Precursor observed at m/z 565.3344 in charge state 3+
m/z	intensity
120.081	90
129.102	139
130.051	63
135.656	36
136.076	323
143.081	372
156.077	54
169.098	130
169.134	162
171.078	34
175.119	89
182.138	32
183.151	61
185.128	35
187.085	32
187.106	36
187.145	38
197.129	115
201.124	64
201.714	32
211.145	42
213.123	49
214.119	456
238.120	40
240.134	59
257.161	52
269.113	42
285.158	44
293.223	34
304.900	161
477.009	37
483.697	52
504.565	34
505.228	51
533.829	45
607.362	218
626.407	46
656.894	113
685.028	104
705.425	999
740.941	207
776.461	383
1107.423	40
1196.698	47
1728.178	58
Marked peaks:
imm. F 120.081
b2 143.081
internal AP 169.098
internal PV-CO 169.134
y1 175.119
internal PI-CO 183.151
internal PV 197.129
internal PI 211.145
b3 214.119
internal AAP 240.134
a4 257.161
b4 285.158
y11²⁺ 533.829
y12²⁺ 607.362
y13²⁺ 656.894
y14²⁺ 705.425
y15²⁺ 740.941
y16²⁺ 776.461
y12-NH3 1196.698
Matches: {"AAAAPVFAARAAPIVAAR": "90%"}
PTMs: none
Monoisotopic mass: 1692.9788 Da
Explained intensity: 69%
Bond coverage: 7 of 17
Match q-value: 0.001
Source protein: Larval cuticle protein A2B (HERILL_LOCUS6310, A0A7R8YT67)
Taxon: Hermetia illucens
Observed mass: 1692.981 Da
Order not fixed by the main ion series: A8-A17

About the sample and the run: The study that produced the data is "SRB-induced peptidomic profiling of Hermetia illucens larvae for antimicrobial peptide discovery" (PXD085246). The sample was obtained from Hermetia illucens. Whole larvae collected 24 h after injection were ground in liquid nitrogen and lysed in 8 M urea with protease inhibitor, sonicated and centrifuged; peptides were collected by ultrafiltration and analysed by EASY-nLC 1200 nanoLC-MS/MS on a Q Exactive HF-X. Sample details: material: whole larvae; time: fifth-instar larvae, 24 h after challenge; treatment: untreated control; extract: 8 M urea lysate, ultrafiltration filtrate (peptides). These peptides were analyzed without prior protease digestion. Instrument: Q Exactive HF-X, HCD.